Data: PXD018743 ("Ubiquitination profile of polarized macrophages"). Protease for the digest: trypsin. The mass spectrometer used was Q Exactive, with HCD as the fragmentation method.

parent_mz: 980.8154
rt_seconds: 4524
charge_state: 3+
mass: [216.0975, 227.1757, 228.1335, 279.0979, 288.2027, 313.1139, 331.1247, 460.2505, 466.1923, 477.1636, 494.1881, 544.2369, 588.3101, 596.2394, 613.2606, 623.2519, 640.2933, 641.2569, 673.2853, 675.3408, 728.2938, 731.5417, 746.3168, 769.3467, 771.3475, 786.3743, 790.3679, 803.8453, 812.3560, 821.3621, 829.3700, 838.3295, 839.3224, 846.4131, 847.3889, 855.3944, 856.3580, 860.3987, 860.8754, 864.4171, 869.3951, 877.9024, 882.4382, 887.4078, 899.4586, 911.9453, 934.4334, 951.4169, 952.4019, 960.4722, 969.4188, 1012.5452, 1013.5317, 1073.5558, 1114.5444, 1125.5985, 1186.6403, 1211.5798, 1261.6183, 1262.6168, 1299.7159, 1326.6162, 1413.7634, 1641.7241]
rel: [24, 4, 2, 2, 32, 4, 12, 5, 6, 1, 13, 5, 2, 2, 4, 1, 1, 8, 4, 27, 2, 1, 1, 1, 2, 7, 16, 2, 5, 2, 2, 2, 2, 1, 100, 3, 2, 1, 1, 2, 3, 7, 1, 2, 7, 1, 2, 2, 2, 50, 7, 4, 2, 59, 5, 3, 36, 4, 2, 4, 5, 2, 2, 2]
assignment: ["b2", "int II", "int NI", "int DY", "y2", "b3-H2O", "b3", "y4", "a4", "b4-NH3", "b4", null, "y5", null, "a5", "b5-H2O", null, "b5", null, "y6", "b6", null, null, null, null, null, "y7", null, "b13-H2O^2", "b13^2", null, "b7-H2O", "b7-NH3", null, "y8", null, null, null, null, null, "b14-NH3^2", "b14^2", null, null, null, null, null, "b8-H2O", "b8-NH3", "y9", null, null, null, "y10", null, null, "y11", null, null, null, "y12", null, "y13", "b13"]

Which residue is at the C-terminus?
Arginine (R).

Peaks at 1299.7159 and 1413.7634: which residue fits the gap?
Here the gap is 114.0475, a match for asparagine (N) with its residue mass of 114.0429.

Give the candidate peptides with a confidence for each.
NTDYFSQLK[GG]DNSNIILLGDSQGDLR [0.99]

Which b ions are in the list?
b2, b3, b4, b5, b6, b13 and b14.

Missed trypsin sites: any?
No missed sites.

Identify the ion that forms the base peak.
The signal at m/z 847.3889 corresponds to y8, namely the last 8 residues (GDSQGDLR), charge 1+.

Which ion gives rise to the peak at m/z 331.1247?
m/z 331.1247 is due to b3, that is, the first 3 residues (NTD), charge 1+.